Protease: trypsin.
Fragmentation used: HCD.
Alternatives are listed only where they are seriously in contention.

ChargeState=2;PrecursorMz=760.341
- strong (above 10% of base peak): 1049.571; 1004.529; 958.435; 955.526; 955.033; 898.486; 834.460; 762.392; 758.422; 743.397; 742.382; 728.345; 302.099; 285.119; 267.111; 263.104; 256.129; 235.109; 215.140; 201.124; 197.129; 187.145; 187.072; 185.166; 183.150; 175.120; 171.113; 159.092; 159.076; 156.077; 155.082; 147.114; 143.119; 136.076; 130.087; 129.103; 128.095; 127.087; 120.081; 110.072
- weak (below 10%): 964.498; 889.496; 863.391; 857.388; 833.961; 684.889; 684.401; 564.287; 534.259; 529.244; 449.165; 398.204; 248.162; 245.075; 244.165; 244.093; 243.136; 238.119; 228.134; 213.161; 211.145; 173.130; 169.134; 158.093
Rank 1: FDEGLTEAQMIEH
Match confidence: near certain
Modifications: none; Elemental formula: C65H98N16O24S; Bond coverage: 10 of 12; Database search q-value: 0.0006; Precursor neutral mass: 1518.667 Da; Peptide ends: one end was not made by the enzyme
Annotation: 110.072 (imm(H)) | 120.081 (imm(F)) | 156.077 (y1) | 235.109 (a2) | 263.104 (b2) | 267.111 (y2-H2O) | 285.119 (y2) | 302.099 (DEG internal) | 398.204 (y3) | 449.165 (b4) | 529.244 (y4) | 728.345 (y6) | 857.388 (y7) | 863.391 (b8) | 958.435 (y8)